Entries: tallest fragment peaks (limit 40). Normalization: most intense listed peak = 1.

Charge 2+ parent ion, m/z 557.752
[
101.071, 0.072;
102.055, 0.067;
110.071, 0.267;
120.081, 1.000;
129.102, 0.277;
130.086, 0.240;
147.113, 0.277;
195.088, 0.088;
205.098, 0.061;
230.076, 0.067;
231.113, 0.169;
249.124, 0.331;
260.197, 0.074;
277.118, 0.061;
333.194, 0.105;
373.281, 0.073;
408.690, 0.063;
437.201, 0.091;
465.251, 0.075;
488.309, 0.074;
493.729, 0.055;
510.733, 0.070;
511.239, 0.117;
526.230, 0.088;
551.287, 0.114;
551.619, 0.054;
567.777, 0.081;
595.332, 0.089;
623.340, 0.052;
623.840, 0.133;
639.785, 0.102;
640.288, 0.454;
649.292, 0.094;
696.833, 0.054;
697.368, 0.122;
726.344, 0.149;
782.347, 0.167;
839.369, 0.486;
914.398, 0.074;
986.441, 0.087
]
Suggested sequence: GAFGGYNDWK (high)
Formula: C52H67N13O15
Calculated monoisotopic mass: 1113.4880 Da
Intensity explained: 47%
Precursor neutral mass: 1113.489 Da
Stretches of unproven order: G1-A2, G5-D8
Ion assignments: 101.07 [a2]; 120.08 [imm. F]; 129.10 [y1-H2O]; 130.09 [y1-NH3]; 147.11 [y1]; 205.10 [FG internal]; 230.08 [ND internal]; 333.19 [y2]; 493.73 [y8^2]; 782.35 [y6]; 839.37 [y7]; 986.44 [y8]

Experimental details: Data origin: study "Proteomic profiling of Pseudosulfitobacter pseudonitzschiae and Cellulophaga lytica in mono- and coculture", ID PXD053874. Organisms in this study: Cellulophaga lytica and Pseudosulfitobacter pseudonitzschiae. Experimental condition: material: cells from agar colonies; medium: RMAR agar (1.2% agar). The peptides result from digestion with trypsin. Note that the data were acquired on Orbitrap Exploris 480 with HCD fragmentation.